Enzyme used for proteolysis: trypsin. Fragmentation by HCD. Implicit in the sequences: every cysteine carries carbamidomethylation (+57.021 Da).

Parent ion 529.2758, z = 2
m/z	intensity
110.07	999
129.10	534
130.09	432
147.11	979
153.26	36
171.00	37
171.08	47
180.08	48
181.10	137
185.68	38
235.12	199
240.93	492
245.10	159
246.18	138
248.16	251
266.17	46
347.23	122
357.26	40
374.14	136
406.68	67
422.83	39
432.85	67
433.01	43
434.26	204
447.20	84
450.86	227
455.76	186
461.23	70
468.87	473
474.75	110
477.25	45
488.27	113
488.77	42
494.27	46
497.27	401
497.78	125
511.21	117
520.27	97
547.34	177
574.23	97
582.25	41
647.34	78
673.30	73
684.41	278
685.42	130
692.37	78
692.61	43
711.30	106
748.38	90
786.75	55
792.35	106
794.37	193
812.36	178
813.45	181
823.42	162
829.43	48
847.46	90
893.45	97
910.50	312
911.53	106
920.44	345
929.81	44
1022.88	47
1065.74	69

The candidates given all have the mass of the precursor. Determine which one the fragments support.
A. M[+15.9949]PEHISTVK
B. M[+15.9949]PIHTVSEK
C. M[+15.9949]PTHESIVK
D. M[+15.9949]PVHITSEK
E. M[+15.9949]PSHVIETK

Option A, M[+15.9949]PEHISTVK.

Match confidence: 0.90
Peak identities: 110.07 [imm H] | 129.10 [y1-H2O] | 130.09 [y1-NH3] | 147.11 [y1] | 181.10 [b2-CH4SO] | 245.10 [b2] | 246.18 [y2] | 347.23 [y3] | 374.14 [b3] | 406.68 [b7^2+] | 434.26 [y4] | 447.20 [b4-CH4SO] | 455.76 [y8^2+] | 477.25 [internal PEHI] | 497.27 [prec-CH4SO^2+] | 511.21 [b4] | 520.27 [prec-H2O^2+] | 547.34 [y5] | 684.41 [y6] | 711.30 [b6] | 812.36 [b7] | 813.45 [y7] | 910.50 [y8]